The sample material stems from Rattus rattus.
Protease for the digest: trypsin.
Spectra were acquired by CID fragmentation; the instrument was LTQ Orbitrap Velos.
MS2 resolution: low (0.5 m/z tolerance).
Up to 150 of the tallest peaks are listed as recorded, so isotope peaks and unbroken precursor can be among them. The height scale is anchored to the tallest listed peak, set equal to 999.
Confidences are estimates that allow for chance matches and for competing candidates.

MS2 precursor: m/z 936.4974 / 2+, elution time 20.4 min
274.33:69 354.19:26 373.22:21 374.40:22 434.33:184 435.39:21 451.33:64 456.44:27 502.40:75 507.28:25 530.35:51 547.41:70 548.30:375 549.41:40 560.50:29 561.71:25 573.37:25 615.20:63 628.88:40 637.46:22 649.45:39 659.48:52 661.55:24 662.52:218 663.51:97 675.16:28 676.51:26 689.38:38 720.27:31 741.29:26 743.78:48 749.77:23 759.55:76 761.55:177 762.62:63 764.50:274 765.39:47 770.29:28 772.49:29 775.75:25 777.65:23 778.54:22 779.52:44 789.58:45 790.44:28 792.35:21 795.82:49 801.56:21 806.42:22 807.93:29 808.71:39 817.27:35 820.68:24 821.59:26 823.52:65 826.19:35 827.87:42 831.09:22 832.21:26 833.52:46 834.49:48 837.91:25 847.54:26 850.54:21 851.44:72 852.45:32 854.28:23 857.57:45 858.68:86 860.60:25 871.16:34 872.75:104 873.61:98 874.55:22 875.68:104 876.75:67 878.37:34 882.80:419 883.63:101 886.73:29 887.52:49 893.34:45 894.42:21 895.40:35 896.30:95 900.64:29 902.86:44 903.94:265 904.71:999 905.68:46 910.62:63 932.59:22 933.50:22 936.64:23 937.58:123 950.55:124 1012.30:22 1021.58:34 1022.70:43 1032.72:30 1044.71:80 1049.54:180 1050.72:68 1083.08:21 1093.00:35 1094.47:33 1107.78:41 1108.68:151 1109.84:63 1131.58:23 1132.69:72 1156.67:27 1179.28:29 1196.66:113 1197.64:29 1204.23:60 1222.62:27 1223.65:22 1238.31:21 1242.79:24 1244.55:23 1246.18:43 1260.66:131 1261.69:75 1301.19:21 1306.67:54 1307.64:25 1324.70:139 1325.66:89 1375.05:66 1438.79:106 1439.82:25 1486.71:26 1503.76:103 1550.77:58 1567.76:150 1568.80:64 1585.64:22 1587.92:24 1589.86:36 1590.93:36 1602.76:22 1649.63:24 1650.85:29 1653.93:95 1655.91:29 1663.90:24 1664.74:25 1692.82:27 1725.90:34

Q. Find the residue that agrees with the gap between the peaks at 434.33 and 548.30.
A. The residue mass of asparagine (N) is 114.04, which matches the gap of 113.97.

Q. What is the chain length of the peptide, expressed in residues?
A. It contains 11 residues.

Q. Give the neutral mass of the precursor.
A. 1870.980 Da, i.e. (m/z − 1.00728) × 2.

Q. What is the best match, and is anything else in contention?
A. [iTRAQ8plex]-ENTDSVVM[Oxidation]QPK[iTRAQ8plex]
How sure: 99%

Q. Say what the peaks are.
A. 548.30 b2, 764.50 b4, 434.33 b1, 1049.54 b7, 1108.68 y7, 1324.70 y9 or b9, 950.55 b6, 1196.66 b8, 1438.79 y10, 851.44 b5, 1050.72 b7 iso1, 823.52 y4, 451.33 y1, 1109.84 y7 iso1, 659.48 y3-NH3, 834.49 b5-NH3, 765.39 b4 iso1, 833.52 b5-H2O, 549.41 b2 iso1, 649.45 b3, 852.45 b5 iso1, 1197.64 b8 iso1, 676.51 y3, 1439.82 y10 iso1, 933.50 b6-NH3, 932.59 b6-H2O, 435.39 b1 iso1